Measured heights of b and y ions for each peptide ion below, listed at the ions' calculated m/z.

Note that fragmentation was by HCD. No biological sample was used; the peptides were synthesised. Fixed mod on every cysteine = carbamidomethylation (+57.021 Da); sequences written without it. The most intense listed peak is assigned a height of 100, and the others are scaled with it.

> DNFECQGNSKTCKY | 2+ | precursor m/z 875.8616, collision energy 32
182.081   2% "y1"
230.077   100% "b2"
310.176   26% "y2"
377.146   32% "b3"
470.207   17% "y3"
506.188   16% "b4"
571.254   20% "y4"
623.271   9% "y10²⁺"
666.219   5% "b5"
687.792   7% "y11²⁺"
699.349   10% "y5"
761.327   11% "y12²⁺"
785.325   2% "b13²⁺"
786.381   13% "y6"
818.348   5% "y13²⁺"
851.299   1% "b7"
900.424   8% "y7"
957.446   32% "y8"
1085.504   8% "y9"
1245.535   22% "y10"
1281.516   3% "b11"
1374.578   9% "y11"

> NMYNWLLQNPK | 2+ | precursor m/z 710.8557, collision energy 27
147.113   6% "y1"
244.166   34% "y2"
246.091   77% "b2"
358.208   38% "y3"
409.154   62% "b3"
449.761   2% "y7²⁺"
486.267   39% "y4"
523.197   16% "b4"
588.314   4% "y9²⁺"
599.351   77% "y5"
709.276   17% "b5"
712.435   90% "y6"
822.360   7% "b6"
898.515   72% "y7"
935.444   4% "b7"
1012.557   93% "y8"
1063.503   2% "b8"
1175.621   100% "y9"

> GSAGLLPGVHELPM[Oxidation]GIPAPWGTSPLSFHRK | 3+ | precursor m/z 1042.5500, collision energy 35
145.061   3% "b2"
216.098   9% "b3"
273.119   29% "b4"
303.214   8% "y2"
386.203   39% "b5"
440.273   11% "y3"
442.759   7% "y7²⁺"
486.275   9% "y8²⁺"
499.287   12% "b6"
565.309   10% "y10²⁺"
587.341   11% "y4"
658.349   16% "y11²⁺"
674.373   17% "y5"
706.875   100% "y12²⁺"
716.866   9% "b15²⁺"
742.394   9% "y13²⁺"
752.430   6% "b9"
790.920   33% "y14²⁺"
884.510   58% "y7"
889.489   6% "b10"
971.542   29% "y8"
1018.532   21% "b11"
1054.559   5% "y19²⁺"
1072.590   19% "y9"
1129.611   61% "y10"
1131.616   42% "b12"
1187.610   12% "y21²⁺"
1314.181   15% "y24²⁺"
1315.691   30% "y11"
1370.723   7% "y25²⁺"
1412.743   87% "y12"
1432.725   10% "b15"
1483.781   19% "y13"
1545.809   16% "b16"
1580.833   98% "y14"

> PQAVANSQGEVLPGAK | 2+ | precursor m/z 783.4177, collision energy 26
147.113   9% "y1"
226.119   48% "b2"
297.156   46% "b3"
372.224   100% "y4"
396.224   31% "b4"
467.261   10% "b5"
485.308   16% "y5"
581.304   8% "b6"
770.441   15% "y8"
898.499   10% "y9"
982.459   8% "b10"
985.531   18% "y10"
1081.527   11% "b11"
1099.574   25% "y11"
1170.611   38% "y12"
1194.611   17% "b12"
1269.680   16% "y13"
1340.717   19% "y14"

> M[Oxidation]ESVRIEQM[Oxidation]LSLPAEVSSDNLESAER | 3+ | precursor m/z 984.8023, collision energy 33
175.119   21% "y1"
462.231   33% "y4"
495.240   32% "b8²⁺"
568.757   56% "b9²⁺"
752.350   18% "y14²⁺"
818.400   42% "y7"
861.413   31% "b7"
933.427   14% "y8"
989.472   25% "b8"
1020.459   30% "y9"
1107.491   88% "y10"
1206.560   38% "y11"
1335.602   22% "y12"
1336.624   25% "b11"
1406.639   30% "y13"
1449.708   28% "b12"
1503.692   100% "y14"

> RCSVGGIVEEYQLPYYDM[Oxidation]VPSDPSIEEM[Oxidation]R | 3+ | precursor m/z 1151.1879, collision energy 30
175.119   8% "y1"
415.221   4% "b8²⁺"
451.197   6% "y3"
503.239   7% "b4"
544.264   7% "b10²⁺"
580.240   9% "y4"
588.764   21% "y10²⁺"
625.795   4% "b11²⁺"
689.825   7% "b12²⁺"
693.324   5% "y5"
730.366   16% "b7"
746.367   8% "b13²⁺"
829.435   12% "b8"
876.425   5% "b15²⁺"
877.408   60% "y7"
958.477   13% "b9"
980.919   14% "y16²⁺"
992.435   6% "y8"
1037.461   7% "y17²⁺"
1087.520   29% "b10"
1176.520   100% "y10"
1250.583   8% "b11"
1275.589   7% "y11"
1378.642   16% "b12"
1491.726   58% "b13"
1960.830   6% "y16"

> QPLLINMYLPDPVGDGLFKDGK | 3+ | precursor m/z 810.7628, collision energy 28
147.113   7% "y1"
204.134   10% "y2"
226.119   16% "b2"
319.161   5% "y3"
339.203   20% "b3"
452.287   29% "b4"
565.371   11% "b5"
566.803   39% "y11²⁺"
594.325   5% "y5"
672.843   45% "y13²⁺"
729.385   14% "y14²⁺"
764.430   10% "y7"
810.454   55% "b7"
810.917   100% "y15²⁺"
876.437   10% "y16²⁺"
879.457   6% "y8"
933.459   33% "y17²⁺"
936.479   18% "y9"
973.518   6% "b8"
990.001   34% "y18²⁺"
1046.543   18% "y19²⁺"
1086.602   7% "b9"
1103.085   9% "y20²⁺"
1132.600   22% "y11"
1151.611   8% "y21²⁺"
1344.679   30% "y13"

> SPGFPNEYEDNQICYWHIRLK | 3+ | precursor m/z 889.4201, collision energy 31
147.113   7% "y1"
185.092   29% "b2"
242.114   100% "b3"
260.197   4% "y2"
333.724   5% "y5²⁺"
389.182   25% "b4"
416.298   31% "y3"
426.764   3% "y6²⁺"
508.295   3% "y7²⁺"
529.382   24% "y4"
588.311   6% "y8²⁺"
600.278   3% "b6"
666.441   42% "y5"
708.882   3% "y10²⁺"
729.320   5% "b7"
765.904   7% "y11²⁺"
823.417   5% "y12²⁺"
852.520   27% "y6"
887.938   7% "y13²⁺"
892.384   4% "b8"
969.470   8% "y14²⁺"
1015.584   19% "y7"
1033.991   3% "y15²⁺"
1091.013   7% "y16²⁺"
1136.453   4% "b10"
1139.539   44% "y17²⁺"
1175.614   42% "y8"
1213.073   3% "y18²⁺"
1241.584   3% "y19²⁺"
1288.698   15% "y9"
1416.757   4% "y10"
1530.800   8% "y11"
1645.827   4% "y12"
1774.869   4% "y13"

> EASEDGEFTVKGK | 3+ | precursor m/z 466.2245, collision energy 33
147.113   59% "y1"
201.087   23% "b2"
204.134   57% "y2"
266.676   9% "y5²⁺"
332.229   41% "y3"
340.211   20% "y6²⁺"
431.298   35% "y4"
433.243   59% "y8²⁺"
490.756   100% "y9²⁺"
532.345   61% "y5"
555.277   31% "y10²⁺"
598.793   41% "y11²⁺"
634.312   14% "y12²⁺"
679.414   74% "y6"
865.478   16% "y8"
980.505   21% "y9"

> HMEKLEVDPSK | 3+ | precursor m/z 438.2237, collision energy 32
147.113   32% "y1"
234.145   28% "y2"
269.107   29% "b2"
320.168   9% "b5²⁺"
331.198   100% "y3"
384.689   10% "b6²⁺"
398.149   13% "b3"
434.223   7% "b7²⁺"
446.225   10% "y4"
458.261   1% "y8²⁺"
491.737   38% "b8²⁺"
526.244   12% "b4"
540.263   4% "b9²⁺"
545.293   11% "y5"
583.779   2% "b10²⁺"
588.302   3% "y10²⁺"
639.328   3% "b5"
674.336   14% "y6"
768.371   7% "b6"
787.420   6% "y7"
867.439   3% "b7"
982.466   7% "b8"

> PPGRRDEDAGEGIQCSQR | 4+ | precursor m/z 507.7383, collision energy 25
175.119   4% "y1"
275.624   2% "y4²⁺"
303.178   2% "y2"
339.653   8% "y5²⁺"
390.210   12% "y3"
394.183   2% "b11³⁺"
413.190   8% "b12³⁺"
450.885   1% "b13³⁺"
489.227   3% "y8²⁺"
493.571   4% "b14³⁺"
526.249   2% "b10²⁺"
546.914   1% "b15³⁺"
550.240   35% "y4"
590.771   5% "b11²⁺"
610.770   3% "y11²⁺"
619.281   100% "b12²⁺"
675.823   52% "b13²⁺"
678.299   26% "y5"
739.853   9% "b14²⁺"